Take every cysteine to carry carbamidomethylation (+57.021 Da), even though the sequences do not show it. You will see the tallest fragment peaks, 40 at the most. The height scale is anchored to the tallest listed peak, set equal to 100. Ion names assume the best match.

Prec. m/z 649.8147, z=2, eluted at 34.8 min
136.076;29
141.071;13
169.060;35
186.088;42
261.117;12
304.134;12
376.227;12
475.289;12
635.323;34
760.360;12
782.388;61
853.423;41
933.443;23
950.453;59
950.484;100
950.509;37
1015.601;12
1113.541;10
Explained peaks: y8 950.484, y6 782.388, b2 186.088, y7 853.423, b2-NH3 169.060, y5 635.323, imm. Y 136.076, y8-NH3 933.443, y4 475.289, y9 1113.541
What it could be:
  ANYPAFCVQTK, probability 99%
Modified residues: only the fixed ones
Chemical formula: C58H87N15O17S
Precursor mass error: +1.8 ppm
Share of listed intensity explained: 70%
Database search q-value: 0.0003

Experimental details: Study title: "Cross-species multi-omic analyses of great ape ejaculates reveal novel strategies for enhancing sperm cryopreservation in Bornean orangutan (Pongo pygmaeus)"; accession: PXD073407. The study covers Pan troglodytes and Pongo pygmaeus. Sample conditions: material: sperm cells. Digestion: trypsin. Run on Orbitrap Fusion.